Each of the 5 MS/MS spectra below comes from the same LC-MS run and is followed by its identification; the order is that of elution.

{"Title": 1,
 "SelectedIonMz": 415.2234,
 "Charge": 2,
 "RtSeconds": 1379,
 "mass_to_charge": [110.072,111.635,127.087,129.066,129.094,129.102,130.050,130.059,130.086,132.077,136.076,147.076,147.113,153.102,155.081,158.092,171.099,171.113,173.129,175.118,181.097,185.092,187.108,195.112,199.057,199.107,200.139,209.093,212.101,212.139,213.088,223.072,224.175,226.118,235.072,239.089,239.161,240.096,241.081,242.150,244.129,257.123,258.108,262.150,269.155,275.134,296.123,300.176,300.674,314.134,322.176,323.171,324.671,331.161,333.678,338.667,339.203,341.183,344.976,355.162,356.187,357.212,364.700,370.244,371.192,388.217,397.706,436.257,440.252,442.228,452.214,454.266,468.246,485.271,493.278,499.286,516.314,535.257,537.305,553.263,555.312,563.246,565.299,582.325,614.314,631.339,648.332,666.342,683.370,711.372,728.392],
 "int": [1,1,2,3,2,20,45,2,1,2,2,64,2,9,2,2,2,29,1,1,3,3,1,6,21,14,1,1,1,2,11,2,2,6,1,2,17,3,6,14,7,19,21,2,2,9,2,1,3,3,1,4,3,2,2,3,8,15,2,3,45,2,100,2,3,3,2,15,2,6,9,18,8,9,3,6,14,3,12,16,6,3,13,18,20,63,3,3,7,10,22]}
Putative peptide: TPDKLQQ (confidence 99%)
Formula: C35H60N10O13
Fragment matches:
147.076,y1
275.134,y2
388.217,y3
516.314,y4
631.339,y5
728.392,y6
364.700,y6++
199.107,b2
314.134,b3
442.228,b4
555.312,b5
683.370,b6
129.066,y1-H2O
130.050,y1-NH3
257.123,y2-H2O
258.108,y2-NH3
371.192,y3-NH3
499.286,y4-NH3
614.314,y5-NH3
711.372,y6-NH3
356.187,y6-NH3++
181.097,b2-H2O
296.123,b3-H2O
537.305,b5-H2O
269.155,b5-H2O++
666.342,b6-NH3
333.678,b6-NH3++
171.113,a2
185.092,PD-CO internal
213.088,PD internal
242.150,LQ internal
244.129,DK internal
341.183,PDK internal
357.212,DKL internal
370.244,KLQ internal
454.266,PDKL internal
485.271,DKLQ internal
582.325,PDKLQ internal

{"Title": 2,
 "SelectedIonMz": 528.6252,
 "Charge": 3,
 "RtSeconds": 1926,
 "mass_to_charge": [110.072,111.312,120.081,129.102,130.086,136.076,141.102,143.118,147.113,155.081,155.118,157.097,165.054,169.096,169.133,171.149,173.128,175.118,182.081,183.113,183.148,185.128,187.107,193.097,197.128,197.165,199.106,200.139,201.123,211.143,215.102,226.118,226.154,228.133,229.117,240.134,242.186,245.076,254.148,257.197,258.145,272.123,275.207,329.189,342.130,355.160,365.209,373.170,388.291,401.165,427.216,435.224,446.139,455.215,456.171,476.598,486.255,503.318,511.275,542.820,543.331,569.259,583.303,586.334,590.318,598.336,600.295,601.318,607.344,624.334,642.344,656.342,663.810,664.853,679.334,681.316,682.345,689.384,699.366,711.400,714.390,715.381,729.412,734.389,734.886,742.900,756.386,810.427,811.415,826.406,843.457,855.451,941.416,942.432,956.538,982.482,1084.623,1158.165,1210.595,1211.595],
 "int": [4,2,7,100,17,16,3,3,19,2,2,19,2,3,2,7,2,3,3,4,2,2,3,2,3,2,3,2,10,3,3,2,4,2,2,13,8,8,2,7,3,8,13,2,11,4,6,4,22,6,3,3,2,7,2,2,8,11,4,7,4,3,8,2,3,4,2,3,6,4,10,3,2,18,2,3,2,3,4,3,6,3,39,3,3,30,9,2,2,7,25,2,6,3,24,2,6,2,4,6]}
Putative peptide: VGVDEKLNPEDIKK (confidence 99%)
Formula: C69H118N18O24 | Species: Homo sapiens
Fragment matches:
147.113,y1
275.207,y2
388.291,y3
503.318,y4
729.412,y6
365.209,y6++
843.457,y7
956.538,y8
1084.623,y9
542.820,y9++
607.344,y10++
664.853,y11++
714.390,y12++
476.598,y12+++
742.900,y13++
157.097,b2
855.451,b8
130.086,y1-NH3
257.197,y2-H2O
711.400,y6-H2O
598.336,y10-H2O++
656.342,y11-NH3++
734.389,y13-NH3++
129.102,a2
187.107,VD-CO internal
200.139,LN-CO internal
201.123,DI-CO internal
215.102,VD internal
228.133,LN internal
229.117,DI internal
240.134,EK-H2O internal
242.186,KL internal
245.076,DE internal
258.145,EK internal
272.123,GVD internal
342.130,PED internal
355.160,DEK-H2O internal
373.170,DEK internal
401.165,GVDE internal
455.215,PEDI internal
456.171,NPED internal
486.255,DEKL internal
583.303,PEDIK internal
734.886,y13-NH3++ isotope

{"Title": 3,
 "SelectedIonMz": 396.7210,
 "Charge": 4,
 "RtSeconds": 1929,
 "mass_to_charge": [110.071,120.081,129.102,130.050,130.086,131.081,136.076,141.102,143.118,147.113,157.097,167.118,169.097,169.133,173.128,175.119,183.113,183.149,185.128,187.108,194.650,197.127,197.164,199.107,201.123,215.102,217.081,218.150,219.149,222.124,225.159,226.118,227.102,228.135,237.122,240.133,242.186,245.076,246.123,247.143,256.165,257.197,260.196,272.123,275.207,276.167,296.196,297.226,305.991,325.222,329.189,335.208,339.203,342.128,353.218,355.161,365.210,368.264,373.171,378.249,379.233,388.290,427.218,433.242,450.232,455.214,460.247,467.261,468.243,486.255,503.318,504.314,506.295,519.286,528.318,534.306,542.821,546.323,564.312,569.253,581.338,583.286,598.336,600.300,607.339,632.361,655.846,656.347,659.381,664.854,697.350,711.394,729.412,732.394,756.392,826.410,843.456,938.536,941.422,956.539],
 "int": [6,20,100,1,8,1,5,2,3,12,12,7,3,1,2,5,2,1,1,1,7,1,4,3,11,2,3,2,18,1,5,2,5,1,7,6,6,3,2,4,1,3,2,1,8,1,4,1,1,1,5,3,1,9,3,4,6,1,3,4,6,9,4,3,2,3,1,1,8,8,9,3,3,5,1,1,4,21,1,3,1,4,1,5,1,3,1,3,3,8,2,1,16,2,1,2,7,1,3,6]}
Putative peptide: VGVDEKLNPEDIKK (confidence 99%)
Formula: C69H118N18O24 | Species: Homo sapiens
Fragment matches:
147.113,y1
275.207,y2
388.290,y3
194.650,y3++
503.318,y4
632.361,y5
729.412,y6
365.210,y6++
843.456,y7
956.539,y8
542.821,y9++
607.339,y10++
664.854,y11++
157.097,b2
256.165,b3
130.086,y1-NH3
257.197,y2-H2O
938.536,y8-H2O
534.306,y9-NH3++
598.336,y10-H2O++
655.846,y11-H2O++
656.347,y11-NH3++
468.243,b9-NH3++
129.102,a2
187.108,VD-CO internal
199.107,PE-CO internal
215.102,VD internal
217.081,DE-CO internal
227.102,PE internal
228.135,LN internal
242.186,KL internal
245.076,DE internal
272.123,GVD internal
342.128,PED internal
355.161,DEK-H2O internal
373.171,DEK internal
455.214,PEDI internal
486.255,DEKL internal

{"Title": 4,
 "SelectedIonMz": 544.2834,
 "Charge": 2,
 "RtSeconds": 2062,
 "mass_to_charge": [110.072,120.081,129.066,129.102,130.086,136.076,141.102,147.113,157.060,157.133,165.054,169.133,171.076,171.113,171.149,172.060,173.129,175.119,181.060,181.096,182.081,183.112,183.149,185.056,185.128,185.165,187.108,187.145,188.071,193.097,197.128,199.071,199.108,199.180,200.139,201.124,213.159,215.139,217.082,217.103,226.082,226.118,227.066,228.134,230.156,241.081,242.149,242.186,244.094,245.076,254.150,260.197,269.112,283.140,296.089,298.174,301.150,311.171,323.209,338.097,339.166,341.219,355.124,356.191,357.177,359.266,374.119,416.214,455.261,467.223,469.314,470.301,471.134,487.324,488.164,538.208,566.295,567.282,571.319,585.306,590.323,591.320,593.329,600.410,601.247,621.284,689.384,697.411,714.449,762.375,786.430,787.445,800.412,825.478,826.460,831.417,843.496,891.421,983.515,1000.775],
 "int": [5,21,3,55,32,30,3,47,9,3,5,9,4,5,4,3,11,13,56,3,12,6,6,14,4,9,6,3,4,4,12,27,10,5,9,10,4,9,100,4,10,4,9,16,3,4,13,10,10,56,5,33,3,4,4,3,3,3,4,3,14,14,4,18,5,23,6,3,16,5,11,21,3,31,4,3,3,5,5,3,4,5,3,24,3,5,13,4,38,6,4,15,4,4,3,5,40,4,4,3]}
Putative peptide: DEENIQVLK (confidence 99%)
Formula: C46H78N12O18
Fragment matches:
147.113,y1
260.197,y2
359.266,y3
487.324,y4
600.410,y5
714.449,y6
843.496,y7
245.076,b2
374.119,b3
488.164,b4
601.247,b5
129.102,y1-H2O
130.086,y1-NH3
242.186,y2-H2O
469.314,y4-H2O
470.301,y4-NH3
825.478,y7-H2O
826.460,y7-NH3
227.066,b2-H2O
471.134,b4-NH3
217.082,a2
185.165,VL-CO internal
200.139,NI-CO internal
213.159,VL internal
226.082,EN-H2O internal
228.134,NI internal
242.149,IQ internal
244.094,EN internal
339.166,ENI-H2O internal
341.219,IQV internal
356.191,NIQ internal
357.177,ENI internal
455.261,NIQV internal

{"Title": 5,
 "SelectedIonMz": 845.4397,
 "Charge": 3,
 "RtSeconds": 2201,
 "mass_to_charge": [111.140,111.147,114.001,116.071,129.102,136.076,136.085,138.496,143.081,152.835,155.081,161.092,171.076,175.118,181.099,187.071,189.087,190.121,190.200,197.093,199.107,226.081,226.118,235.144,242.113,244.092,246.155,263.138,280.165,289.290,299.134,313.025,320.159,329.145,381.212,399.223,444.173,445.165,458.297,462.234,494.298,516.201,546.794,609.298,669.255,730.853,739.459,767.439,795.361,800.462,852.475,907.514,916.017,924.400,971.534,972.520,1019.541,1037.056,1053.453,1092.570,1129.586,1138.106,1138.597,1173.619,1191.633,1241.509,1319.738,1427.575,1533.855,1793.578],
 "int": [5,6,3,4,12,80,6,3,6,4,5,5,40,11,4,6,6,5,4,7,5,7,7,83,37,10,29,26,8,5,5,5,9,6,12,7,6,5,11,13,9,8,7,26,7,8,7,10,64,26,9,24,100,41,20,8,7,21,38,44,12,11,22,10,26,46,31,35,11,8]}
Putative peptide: STASDNQPTVTIKVYEGERPLTK (confidence 90%)
Formula: C109H180N30O39 | Species: Homo sapiens
Fragment matches:
458.297,y4
800.462,y7
1092.570,y9
546.794,y9++
1191.633,y10
1319.738,y11
1533.855,y13
767.439,y13++
916.017,y16++
1037.056,y18++
1138.106,y20++
1173.619,y21++
189.087,b2
129.102,y1-H2O
116.071,y2-NH3++
907.514,y16-NH3++
971.534,y17-NH3++
1129.586,y20-NH3++
171.076,b2-H2O
242.113,b3-H2O
329.145,b4-H2O
444.173,b5-H2O
161.092,a2
181.099,PT-H2O internal
187.071,EG internal
199.107,PT internal
226.118,QP internal
399.223,PTVT internal
445.165,SDNQ internal
136.076,imm(Y)
Probably co-isolated: YVGEGMEEGEFSEAR (2+, m/z 845.36): y1 175.118, y2 246.155, b2 263.138, b3 320.159, y4 462.234, y5 609.298, y7 795.361, y8 924.400, y9 1053.453, y11 1241.509, y13 1427.575

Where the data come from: Sample origin: Homo sapiens. The data were collected using HCD fragmentation.